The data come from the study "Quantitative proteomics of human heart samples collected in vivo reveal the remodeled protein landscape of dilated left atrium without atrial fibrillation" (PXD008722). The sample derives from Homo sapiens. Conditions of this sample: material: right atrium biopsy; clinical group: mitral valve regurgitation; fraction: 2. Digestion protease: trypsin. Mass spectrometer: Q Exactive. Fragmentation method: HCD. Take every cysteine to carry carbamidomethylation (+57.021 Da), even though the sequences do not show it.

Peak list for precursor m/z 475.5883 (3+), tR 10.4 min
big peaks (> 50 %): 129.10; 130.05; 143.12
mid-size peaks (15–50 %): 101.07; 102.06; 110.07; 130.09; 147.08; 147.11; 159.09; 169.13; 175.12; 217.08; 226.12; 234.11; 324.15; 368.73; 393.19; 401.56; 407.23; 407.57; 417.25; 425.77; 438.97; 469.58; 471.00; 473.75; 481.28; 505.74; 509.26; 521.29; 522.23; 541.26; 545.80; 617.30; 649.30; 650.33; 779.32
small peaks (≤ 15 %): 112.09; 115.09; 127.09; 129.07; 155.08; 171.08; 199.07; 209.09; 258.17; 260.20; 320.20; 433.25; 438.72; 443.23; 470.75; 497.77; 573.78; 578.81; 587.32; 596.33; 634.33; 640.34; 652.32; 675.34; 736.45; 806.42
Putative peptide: SKLRGPPPQETSQ
Posterior probability: 99%
Modified residues: none | Molecular formula: C60H101N19O21 | Calculated monoisotopic mass: 1423.7419 Da | Backbone bonds with an ion: 7 of 12 | Taxon: Homo sapiens | Residues the ladder does not order: S1-P6
Fragment matches: 130.05: y(1)-NH3; 147.08: y(1); 481.28: b(9) 2+; 368.73: b(7) 2+; 545.80: b(10) 2+; 102.06: imm. E; 101.07: imm. Q; 217.08: y(2)-NH3; 234.11: y(2); 417.25: b(8) 2+; 469.58: p-H2O 3+; 736.45: b(7); 587.32: b(11)-H2O 2+; 129.07: y(1)-H2O; 320.20: b(6) 2+; 596.33: b(11) 2+; 112.09: imm. R-NH3